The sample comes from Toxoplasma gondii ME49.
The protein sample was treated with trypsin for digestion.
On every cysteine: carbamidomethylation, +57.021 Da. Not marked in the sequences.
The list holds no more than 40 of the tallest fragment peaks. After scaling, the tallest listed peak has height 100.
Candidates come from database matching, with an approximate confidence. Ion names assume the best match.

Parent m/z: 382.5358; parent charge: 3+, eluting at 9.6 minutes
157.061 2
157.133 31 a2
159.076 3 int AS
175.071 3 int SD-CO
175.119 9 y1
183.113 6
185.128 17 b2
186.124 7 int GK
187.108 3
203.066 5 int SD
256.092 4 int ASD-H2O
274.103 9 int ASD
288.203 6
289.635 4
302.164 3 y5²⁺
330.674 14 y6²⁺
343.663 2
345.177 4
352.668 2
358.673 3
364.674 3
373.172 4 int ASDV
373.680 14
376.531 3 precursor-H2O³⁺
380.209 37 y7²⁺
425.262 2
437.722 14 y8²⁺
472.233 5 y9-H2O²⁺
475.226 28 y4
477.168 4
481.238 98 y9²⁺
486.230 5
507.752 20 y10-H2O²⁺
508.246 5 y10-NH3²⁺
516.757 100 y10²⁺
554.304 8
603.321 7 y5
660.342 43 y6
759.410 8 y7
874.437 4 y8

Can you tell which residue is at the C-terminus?
Arginine, i.e. R.

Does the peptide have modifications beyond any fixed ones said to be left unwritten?
No, none to report.

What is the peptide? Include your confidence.
* LASDVGKGNER, probability 99%

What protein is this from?
ADP/ATP translocase (TGME49_249900, A0A125YLS6), residues 158 to 168.